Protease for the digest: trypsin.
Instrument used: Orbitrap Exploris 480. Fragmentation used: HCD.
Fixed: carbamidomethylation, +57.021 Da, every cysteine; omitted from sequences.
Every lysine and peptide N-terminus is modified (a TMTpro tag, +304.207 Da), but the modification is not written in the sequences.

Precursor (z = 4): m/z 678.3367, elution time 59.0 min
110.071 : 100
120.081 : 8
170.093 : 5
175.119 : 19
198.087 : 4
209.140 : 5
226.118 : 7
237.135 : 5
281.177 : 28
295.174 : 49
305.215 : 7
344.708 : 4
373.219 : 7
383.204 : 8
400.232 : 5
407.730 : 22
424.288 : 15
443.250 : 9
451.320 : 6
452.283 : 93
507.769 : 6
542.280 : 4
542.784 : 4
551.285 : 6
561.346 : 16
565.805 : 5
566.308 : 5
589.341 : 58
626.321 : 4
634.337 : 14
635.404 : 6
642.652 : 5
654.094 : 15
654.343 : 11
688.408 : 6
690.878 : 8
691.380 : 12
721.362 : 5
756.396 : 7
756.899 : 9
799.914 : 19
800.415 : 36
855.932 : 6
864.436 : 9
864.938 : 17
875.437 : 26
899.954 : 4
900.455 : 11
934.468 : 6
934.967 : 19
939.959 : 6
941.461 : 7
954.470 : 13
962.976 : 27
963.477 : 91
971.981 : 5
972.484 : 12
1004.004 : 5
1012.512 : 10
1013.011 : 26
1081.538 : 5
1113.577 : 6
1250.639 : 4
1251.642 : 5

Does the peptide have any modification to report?
Yes, specifically phosphorylation on S5.

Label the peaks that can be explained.
175.119 is y1 +R; 400.232 is y3 +PQ; 721.362 is y6 +GYT; 875.437 is y8 +PG; 565.805 is y10^2 +VR; 634.337 is y11^2 +H; 690.878 is y12^2 +L; 756.396 is y13^2 +M; 799.914 is y14^2 +S; 864.436 is y15^2 +E; 899.954 is y16^2 +A; 452.283 is b1 +F; 589.341 is b2 +H; 295.174 is b2^2; 688.408 is b3 +V; 344.708 is b3^2; 373.219 is b4^2 +G; 383.204 is y3-NH3; 1113.577 is y10-NH3; 1250.639 is y11-NH3; 934.468 is y17-H3PO4^2; 962.976 is y18-H3PO4^2; 1012.512 is y19-H3PO4^2; 407.730 is b5-H3PO4^2; 443.250 is b6-H3PO4^2; 507.769 is b7-H3PO4^2; 551.285 is b8-H3PO4^2; 424.288 is a1; 561.346 is a2; 209.140 is int. HV-CO; 226.118 is int. PQ; 237.135 is int. HV; 110.071 is immonium H; 120.081 is immonium F; 305.215 is tag ion; 566.308 is y10^2 M+1; 691.380 is y12^2 M+1; 756.899 is y13^2 M+1; 800.415 is y14^2 M+1; 864.938 is y15^2 M+1; 1251.642 is y11-NH3 M+1

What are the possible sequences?
FHVGS[Phospho]AESMLHVRPGGYTPQR
Posterior probability: 0.99

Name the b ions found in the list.
b1, b2, b3 and b4.

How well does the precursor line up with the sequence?
The m/z calculates to 678.3366, so the error is +0.2 ppm.

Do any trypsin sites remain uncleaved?
No site was missed.

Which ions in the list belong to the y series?
y1, y3, y6, y8, y10, y11, y12, y13, y14, y15 and y16.